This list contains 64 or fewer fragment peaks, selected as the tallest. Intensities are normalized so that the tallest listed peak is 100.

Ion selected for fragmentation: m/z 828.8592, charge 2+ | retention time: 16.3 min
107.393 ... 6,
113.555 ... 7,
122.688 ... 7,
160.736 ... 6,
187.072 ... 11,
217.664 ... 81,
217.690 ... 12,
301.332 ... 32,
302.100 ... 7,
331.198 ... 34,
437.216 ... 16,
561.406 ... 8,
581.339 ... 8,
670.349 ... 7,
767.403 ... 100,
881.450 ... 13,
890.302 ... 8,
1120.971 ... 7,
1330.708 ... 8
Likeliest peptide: DADSGDSQNPPNQPSK [90%]
Elemental formula: C65H101N21O30; Calculated mass: 1655.7023 Da; Explained intensity: 52%; Bonds covered: 6 of 15; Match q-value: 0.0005; Measured neutral mass: 1655.704 Da; Order taken from the database: D1-A2, S4-Q8, P11-Q13, P14-K16
Peak assignments:
| m/z | ion |
|---|---|
| 331.198 | y3 |
| 670.349 | y6 |
| 767.403 | y7 |
| 881.450 | y8 |
| 187.072 | b2 |
| 302.100 | b3 |
| 890.302 | b9 |
| 437.216 | int(QNPP) |

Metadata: Taxonomy: Mus musculus. Conditions of this sample: strain: C57BL/10J; extract: SDS lysate, MED FASP LysC and trypsin digest. The peptides come from proteins digested with trypsin. Instrument = Q Exactive HF; fragmentation = HCD.